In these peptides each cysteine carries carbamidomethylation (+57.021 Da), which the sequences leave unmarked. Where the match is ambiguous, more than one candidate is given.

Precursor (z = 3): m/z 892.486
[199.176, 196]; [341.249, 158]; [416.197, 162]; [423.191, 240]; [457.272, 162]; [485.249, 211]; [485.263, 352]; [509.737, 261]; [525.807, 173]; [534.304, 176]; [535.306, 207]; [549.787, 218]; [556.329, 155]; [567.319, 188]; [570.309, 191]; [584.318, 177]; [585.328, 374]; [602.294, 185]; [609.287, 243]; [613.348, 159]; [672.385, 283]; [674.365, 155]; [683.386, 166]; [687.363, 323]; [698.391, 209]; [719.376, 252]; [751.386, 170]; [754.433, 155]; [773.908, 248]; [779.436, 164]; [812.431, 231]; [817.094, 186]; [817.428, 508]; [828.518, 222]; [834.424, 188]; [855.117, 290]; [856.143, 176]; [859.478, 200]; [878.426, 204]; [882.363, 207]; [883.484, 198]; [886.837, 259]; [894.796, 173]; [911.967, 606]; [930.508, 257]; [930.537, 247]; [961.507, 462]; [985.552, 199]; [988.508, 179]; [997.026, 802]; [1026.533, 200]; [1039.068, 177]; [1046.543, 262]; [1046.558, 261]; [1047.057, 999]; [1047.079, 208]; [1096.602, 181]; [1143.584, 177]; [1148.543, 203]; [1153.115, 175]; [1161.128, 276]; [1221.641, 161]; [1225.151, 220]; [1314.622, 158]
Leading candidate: ILEEVVAVNHTQYLHLIDLAQEK 90%
Mods: none
Organism: Candidatus Lokiarchaeum
Fragment ions:
911.967 y15++
961.507 y16++
997.026 y17++
1046.558 y18++
1225.151 y21++
817.094 y21+++
485.263 b4
584.318 b5
683.386 b6
754.433 b7
930.508 b16++
988.508 y17-NH3++
556.329 a5
817.428 y21+++ M+1

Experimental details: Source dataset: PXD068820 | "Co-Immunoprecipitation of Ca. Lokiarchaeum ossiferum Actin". The sample material stems from Candidatus Lokiarchaeum ossiferum. Experimental condition: material: formaldehyde-crosslinked cell lysate; treatment: anti-Lokiactin antibody pull-down; extract: immunoprecipitation, on-bead digest. Protein digestion was performed with trypsin. Data were collected on timsTOF HT.